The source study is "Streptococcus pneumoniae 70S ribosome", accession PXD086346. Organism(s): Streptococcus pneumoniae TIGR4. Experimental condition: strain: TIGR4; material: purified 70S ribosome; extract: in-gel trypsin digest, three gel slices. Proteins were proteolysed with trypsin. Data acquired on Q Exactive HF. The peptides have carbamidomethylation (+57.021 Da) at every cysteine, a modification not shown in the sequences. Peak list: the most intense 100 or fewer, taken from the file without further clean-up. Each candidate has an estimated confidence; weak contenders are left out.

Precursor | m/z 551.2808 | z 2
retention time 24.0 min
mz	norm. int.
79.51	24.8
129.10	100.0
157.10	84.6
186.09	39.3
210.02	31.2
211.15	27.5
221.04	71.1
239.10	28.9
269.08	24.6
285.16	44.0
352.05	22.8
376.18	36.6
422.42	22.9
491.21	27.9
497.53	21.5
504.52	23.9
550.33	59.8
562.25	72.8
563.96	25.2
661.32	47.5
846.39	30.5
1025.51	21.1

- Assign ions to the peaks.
  376.18 [y3 +NDK], 491.21 [y4 +D], 562.25 [y5 +A], 661.32 [y6 +V], 846.39 [y8 +GQ], 157.10 [b2 +GV], 129.10 [a2], 186.09 [GQ internal], 285.16 [VGQ internal]

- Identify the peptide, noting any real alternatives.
  GVVGQVADNDK, probability 99%

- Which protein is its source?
  Penicillin-binding protein 2a (pbp2a, Q8DNB6), residues 382 to 392.

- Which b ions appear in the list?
  b2.